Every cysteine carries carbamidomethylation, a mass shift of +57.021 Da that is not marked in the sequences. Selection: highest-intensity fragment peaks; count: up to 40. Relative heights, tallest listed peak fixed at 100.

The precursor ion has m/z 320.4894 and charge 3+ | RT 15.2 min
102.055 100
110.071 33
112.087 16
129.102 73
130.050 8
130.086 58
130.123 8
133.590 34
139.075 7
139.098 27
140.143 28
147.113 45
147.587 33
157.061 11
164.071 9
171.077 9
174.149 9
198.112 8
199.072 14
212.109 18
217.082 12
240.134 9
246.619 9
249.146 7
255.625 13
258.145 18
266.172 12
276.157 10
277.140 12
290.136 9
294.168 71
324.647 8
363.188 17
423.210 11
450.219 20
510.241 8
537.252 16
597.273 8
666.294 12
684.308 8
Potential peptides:
- RHESSSEK, 99%
Chemical formula: C37H62N14O16
Intensity explained: 80%
Bonds covered: 6 of 7
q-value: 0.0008
Source protein: Filaggrin (FLG, P20930)
Residues: 151-158
Organism: Homo sapiens
Neutral mass: 958.446 Da
Fragment matches:
* 147.113 = y1+
* 276.157 = y2+
* 363.188 = y3+
* 450.219 = y4+
* 537.252 = y5+
* 666.294 = y6+
* 294.168 = b2+
* 147.587 = b2++
* 423.210 = b3+
* 212.109 = b3++
* 510.241 = b4+
* 255.625 = b4++
* 597.273 = b5+
* 684.308 = b6+
* 129.102 = y1-H2O+
* 130.086 = y1-NH3+
* 258.145 = y2-H2O+
* 324.647 = y6-H2O++
* 277.140 = b2-NH3+
* 139.075 = b2-NH3++
* 246.619 = b4-H2O++
* 290.136 = b5-H2O++
* 266.172 = a2+
* 199.072 = int ES-H2O
* 217.082 = int ES
* 102.055 = imm(E)
* 110.071 = imm(H)
* 112.087 = imm(R-NH3)

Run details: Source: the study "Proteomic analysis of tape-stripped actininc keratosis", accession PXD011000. This one is from Homo sapiens. Experimental condition: material: skin stratum corneum (tape strip); clinical group: actinic keratosis lesion. enzyme=trypsin. Instrument = Q Exactive; fragmentation = HCD.